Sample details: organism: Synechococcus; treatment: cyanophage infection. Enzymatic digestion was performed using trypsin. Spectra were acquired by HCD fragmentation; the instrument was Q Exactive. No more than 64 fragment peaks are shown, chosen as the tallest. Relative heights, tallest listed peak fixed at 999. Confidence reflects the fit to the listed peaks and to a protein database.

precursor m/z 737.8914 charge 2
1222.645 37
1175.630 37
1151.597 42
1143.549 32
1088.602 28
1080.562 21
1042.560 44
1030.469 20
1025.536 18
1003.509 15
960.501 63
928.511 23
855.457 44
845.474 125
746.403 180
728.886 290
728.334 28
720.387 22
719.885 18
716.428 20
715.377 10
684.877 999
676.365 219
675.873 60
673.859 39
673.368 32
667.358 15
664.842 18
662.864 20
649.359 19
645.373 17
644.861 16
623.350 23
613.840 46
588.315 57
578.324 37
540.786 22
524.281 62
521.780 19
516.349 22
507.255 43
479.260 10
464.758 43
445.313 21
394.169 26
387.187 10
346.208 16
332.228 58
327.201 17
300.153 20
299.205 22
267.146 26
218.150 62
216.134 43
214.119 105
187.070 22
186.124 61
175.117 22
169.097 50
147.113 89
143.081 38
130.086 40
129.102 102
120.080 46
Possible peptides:
1. EGISKDEAEALK[Carbamidomethyl]K - 90%
Molecular formula: C62H107N17O24; Precursor mass error: +0.5 ppm; Backbone bonds with an ion: 11 of 12; Precursor neutral mass: 1473.768 Da
Fragment annotation:
1222.645 37 ?
1175.630 37 y10
1151.597 42 ?
1143.549 32 b11
1088.602 28 y9
1080.562 21 ?
1042.560 44 ?
1030.469 20 b10
1025.536 18 ?
1003.509 15 ?
960.501 63 y8
928.511 23 ?
855.457 44 ?
845.474 125 y7
746.403 180 ?
728.886 290 precursor-H2O++
728.334 28 ?
720.387 22 ?
719.885 18 ?
716.428 20 y6
715.377 10 ?
684.877 999 ?
676.365 219 ?
675.873 60 ?
673.859 39 ?
673.368 32 y12++
667.358 15 ?
664.842 18 b12++
662.864 20 ?
649.359 19 ?
645.373 17 ?
644.861 16 y11++
623.350 23 ?
613.840 46 ?
588.315 57 y10++
578.324 37 ?
540.786 22 ?
524.281 62 ?
521.780 19 ?
516.349 22 y4
507.255 43 ?
479.260 10 ?
464.758 43 ?
445.313 21 y3
394.169 26 ?
387.187 10 b4
346.208 16 ?
332.228 58 y2
327.201 17 ?
300.153 20 b3
299.205 22 ?
267.146 26 ?
218.150 62 ?
216.134 43 ?
214.119 105 ?
187.070 22 b2
186.124 61 ?
175.117 22 ?
169.097 50 ?
147.113 89 y1
143.081 38 ?
130.086 40 y1-NH3
129.102 102 y1-H2O
120.080 46 ?